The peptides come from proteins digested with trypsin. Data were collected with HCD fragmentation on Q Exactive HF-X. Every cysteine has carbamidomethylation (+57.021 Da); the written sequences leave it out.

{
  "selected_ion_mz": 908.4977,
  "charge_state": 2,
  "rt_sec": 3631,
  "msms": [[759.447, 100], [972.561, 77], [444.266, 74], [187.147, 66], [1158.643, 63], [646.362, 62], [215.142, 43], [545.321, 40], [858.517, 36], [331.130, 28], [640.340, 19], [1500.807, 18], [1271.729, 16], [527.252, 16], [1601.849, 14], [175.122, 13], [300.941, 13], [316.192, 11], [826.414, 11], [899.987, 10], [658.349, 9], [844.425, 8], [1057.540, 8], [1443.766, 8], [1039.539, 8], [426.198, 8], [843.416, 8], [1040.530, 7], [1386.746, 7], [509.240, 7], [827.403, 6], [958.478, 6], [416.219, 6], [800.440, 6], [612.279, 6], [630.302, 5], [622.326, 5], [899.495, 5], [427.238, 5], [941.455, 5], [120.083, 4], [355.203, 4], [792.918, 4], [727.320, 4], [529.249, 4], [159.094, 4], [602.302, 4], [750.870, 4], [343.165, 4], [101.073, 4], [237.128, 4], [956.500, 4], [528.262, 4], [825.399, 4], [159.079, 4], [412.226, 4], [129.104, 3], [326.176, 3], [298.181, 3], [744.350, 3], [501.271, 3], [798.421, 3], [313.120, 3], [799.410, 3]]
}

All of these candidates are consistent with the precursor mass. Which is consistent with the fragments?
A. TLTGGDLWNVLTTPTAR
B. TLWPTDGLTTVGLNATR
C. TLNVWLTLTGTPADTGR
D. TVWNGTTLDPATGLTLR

Choice A, TLTGGDLWNVLTTPTAR. For the b and y ions, the match counts are 16 for A, 3 for B, 3 for C and 1 for D.

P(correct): 0.99
Annotated peaks: 759.447 = y7+, 972.561 = y9+, 444.266 = y4+, 187.147 = a2+, 1158.643 = y10+, 646.362 = y6+, 215.142 = b2+, 858.517 = y8+, 331.130 = internal TGGD, 640.340 = b7-H2O+, 1500.807 = y14+, 1271.729 = y11+, 527.252 = b6-H2O+, 1601.849 = y15+, 175.122 = y1+, 316.192 = b3+, 826.414 = b8-H2O+, 899.987 = p-NH3++, 658.349 = b7+, 844.425 = b8+, 1057.540 = b10+, 1039.539 = b10-H2O+, 1386.746 = y12+, 958.478 = b9+, 899.495 = p-H2O++, 427.238 = y4-NH3+, 941.455 = b9-NH3+, 355.203 = b4-H2O+, 792.918 = y15-NH3++, 529.249 = internal DLWN, 159.094 = imm. W, 343.165 = internal GGDL, 159.079 = internal TG, 412.226 = b5-H2O+, 298.181 = b3-H2O+